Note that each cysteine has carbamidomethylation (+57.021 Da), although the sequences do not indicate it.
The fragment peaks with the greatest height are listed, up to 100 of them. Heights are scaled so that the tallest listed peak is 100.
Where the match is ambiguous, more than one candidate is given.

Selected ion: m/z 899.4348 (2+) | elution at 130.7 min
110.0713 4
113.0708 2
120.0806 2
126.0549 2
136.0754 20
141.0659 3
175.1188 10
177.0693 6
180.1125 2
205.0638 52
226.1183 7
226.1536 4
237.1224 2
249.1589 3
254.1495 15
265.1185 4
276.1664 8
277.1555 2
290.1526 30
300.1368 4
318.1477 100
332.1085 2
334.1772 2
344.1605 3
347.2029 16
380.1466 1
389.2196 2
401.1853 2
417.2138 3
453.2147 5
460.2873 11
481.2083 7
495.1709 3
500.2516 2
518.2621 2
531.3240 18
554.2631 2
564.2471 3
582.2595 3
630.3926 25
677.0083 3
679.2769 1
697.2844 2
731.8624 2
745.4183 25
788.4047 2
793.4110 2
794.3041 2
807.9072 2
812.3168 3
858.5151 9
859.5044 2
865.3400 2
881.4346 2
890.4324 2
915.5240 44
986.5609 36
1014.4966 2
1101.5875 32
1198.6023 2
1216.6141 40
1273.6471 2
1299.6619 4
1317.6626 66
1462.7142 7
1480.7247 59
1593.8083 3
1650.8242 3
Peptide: M(+15.99)GLYTDDAGIDVALATR (firm)
Calculated mass: 1796.8615 Da
Share of listed intensity explained: 93%
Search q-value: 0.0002
Peak assignments: y1+ at 175.12 | y2+ at 276.17 | y3+ at 347.20 | y4+ at 460.29 | y5+ at 531.32 | y6+ at 630.39 | y7+ at 745.42 | y9+ at 915.52 | y10+ at 986.56 | y11+ at 1101.59 | y12+ at 1216.61 | y13+ at 1317.66 | y14+ at 1480.72 | y15+ at 1593.81 | y16+ at 1650.82 | b2+ at 205.06 | b3+ at 318.15 | b4+ at 481.21 | b5+ at 582.26 | b6+ at 697.28 | b7+ at 812.32 | y12-H2O+ at 1198.60 | y13-H2O+ at 1299.66 | y14-H2O+ at 1462.71 | y14-H2O++ at 731.86 | y15-H2O++ at 788.40 | b2-CH4SO+ at 141.07 | b3-CH4SO+ at 254.15 | b3-H2O+ at 300.14 | b4-CH4SO+ at 417.21 | b5-CH4SO+ at 518.26 | b5-H2O+ at 564.25 | b6-H2O+ at 679.28 | b7-H2O+ at 794.30 | b8-H2O+ at 865.34 | a2+ at 177.07 | a3+ at 290.15 | a4+ at 453.21 | a5+ at 554.26 | parent-H2O++ at 890.43 | int(YT-CO) at 237.12 | int(LY-CO) at 249.16 | int(YT) at 265.12 | int(LY) at 277.16 | int(TDD) at 332.11 | int(GLY) at 334.18 | int(YTD) at 380.15 | int(YTDD) at 495.17 | Y immonium at 136.08

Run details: The sample was taken from Aedes aegypti aegypti. Conditions of this sample: material: eggshell from mature ovarian follicles; extract: 6 M guanidine hydrochloride extraction, gel band; time: 4 days after blood meal. Digestion of the proteins employed trypsin. Source instrument: Q Exactive Plus.